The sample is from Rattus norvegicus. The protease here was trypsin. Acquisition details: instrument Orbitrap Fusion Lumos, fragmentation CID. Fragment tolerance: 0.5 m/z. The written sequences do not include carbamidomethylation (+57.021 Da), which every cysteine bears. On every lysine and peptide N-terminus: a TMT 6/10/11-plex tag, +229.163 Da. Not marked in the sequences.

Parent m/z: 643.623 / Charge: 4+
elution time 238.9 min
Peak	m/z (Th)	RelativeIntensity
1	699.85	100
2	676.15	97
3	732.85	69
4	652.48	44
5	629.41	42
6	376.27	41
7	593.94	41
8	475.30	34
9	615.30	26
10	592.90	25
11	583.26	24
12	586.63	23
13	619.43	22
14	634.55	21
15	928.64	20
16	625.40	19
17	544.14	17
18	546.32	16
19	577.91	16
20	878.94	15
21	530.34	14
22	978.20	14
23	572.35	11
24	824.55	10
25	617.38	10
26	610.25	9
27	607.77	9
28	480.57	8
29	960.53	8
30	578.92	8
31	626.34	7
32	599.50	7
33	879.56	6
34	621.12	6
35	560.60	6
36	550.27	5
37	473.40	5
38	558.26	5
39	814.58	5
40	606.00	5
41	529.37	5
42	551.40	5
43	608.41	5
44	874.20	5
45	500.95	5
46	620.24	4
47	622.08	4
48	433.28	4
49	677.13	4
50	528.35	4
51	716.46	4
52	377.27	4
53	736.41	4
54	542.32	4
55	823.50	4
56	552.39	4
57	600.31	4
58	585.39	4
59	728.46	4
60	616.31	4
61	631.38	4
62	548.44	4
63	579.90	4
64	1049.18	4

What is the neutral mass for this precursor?
2570.463 Da, which is the difference m/z − 1.00728 multiplied by 4.

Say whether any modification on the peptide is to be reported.
Nope.

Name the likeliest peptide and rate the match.
1. QLDEVSASIDALREVVAAVK (confidence 99%)

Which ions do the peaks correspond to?
376.27 [y1], 377.27 [y1 M+1], 475.30 [y2], 529.37 [y3-17], 530.34 [b8^2], 546.32 [y3], 617.38 [y4], 716.46 [y5], 736.41 [b12^2], 878.94 [b14^2], 928.64 [b15^2], 978.20 [b16^2], 1049.18 [b18^2]

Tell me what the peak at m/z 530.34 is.
The identity of the m/z 530.34 peak is b8^2: the first 8 residues (QLDEVSAS), charge 2+.

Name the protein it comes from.
2-Hydroxyacid oxidase 2 (Hao2, Q07523), residues 252 to 271.

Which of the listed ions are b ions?
b8, b12, b14, b15, b16 and b18.